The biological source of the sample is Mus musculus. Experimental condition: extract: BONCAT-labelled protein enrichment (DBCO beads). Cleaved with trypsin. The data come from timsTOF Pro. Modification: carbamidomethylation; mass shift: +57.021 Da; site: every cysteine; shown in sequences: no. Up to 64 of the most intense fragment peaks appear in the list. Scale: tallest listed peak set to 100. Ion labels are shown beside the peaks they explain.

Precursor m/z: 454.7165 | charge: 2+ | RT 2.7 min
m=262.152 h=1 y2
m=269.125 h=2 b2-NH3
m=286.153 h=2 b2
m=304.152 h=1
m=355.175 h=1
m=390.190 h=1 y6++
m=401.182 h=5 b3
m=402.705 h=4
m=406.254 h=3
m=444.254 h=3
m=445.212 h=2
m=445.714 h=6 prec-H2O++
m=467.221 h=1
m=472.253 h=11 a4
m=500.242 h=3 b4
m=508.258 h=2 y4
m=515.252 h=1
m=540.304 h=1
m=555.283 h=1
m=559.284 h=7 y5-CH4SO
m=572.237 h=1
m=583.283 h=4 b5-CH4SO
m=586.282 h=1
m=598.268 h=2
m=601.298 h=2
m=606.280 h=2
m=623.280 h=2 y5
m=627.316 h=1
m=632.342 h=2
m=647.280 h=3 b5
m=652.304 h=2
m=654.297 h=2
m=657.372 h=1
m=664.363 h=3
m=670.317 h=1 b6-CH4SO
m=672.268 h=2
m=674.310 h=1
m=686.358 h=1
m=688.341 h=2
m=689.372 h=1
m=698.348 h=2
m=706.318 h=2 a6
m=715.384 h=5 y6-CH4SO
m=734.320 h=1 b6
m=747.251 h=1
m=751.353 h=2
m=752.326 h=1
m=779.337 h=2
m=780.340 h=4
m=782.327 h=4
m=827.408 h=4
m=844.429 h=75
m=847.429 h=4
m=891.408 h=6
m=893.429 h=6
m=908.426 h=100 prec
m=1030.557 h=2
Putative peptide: ERDVM[+15.9949]SR, 90%
Elemental formula: C34H61N13O14S
Precursor error: +0.3 ppm
Explained intensity: 50%